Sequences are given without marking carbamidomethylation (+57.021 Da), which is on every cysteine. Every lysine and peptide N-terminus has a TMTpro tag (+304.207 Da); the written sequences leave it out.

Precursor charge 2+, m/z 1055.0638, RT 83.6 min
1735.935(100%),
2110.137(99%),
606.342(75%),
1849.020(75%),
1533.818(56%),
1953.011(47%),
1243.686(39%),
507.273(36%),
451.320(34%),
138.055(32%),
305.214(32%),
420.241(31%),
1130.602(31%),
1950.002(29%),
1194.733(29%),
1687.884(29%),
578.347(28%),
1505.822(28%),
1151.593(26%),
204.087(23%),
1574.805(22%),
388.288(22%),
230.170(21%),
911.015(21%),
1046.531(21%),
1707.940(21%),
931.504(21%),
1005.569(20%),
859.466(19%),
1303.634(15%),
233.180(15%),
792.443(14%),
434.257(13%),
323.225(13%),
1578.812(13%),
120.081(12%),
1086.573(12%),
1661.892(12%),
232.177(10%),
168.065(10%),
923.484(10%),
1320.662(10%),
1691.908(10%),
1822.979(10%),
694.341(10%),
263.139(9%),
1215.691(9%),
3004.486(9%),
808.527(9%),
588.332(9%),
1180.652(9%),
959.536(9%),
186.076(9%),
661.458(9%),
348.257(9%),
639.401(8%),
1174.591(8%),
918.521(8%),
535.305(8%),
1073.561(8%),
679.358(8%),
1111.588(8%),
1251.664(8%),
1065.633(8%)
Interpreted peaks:
451.320 → y1 +K
859.466 → y5
1073.561 → y7 +DV
434.257 → b1 +E
535.305 → b2 +T
679.358 → b4 +SG
792.443 → b5 +L
923.484 → b6 +M
1151.593 → b8 +LD
305.214 → cleaved tag
Interpretation: ETSGLMLDVGGYMK
Certainty: 90%
Theoretical neutral mass: 2108.1143 Da; Precursor error: -0.6 ppm; Bond coverage: 9 of 13; Neutral mass: 2108.113 Da

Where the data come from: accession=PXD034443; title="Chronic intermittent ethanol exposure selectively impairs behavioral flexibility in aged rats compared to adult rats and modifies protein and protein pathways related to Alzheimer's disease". Sample from Rattus norvegicus. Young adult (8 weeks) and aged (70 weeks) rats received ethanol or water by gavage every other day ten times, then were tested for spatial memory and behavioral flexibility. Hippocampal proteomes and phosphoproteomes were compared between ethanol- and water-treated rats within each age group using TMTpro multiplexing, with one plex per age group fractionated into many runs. Recorded for this sample: material: hippocampus; time: aged (70 weeks old at start); tmt mix: ethanol gavage and water gavage rats; fraction: 17. Peptides were generated by digestion with trypsin. Measurements were performed with Q Exactive HF as the instrument.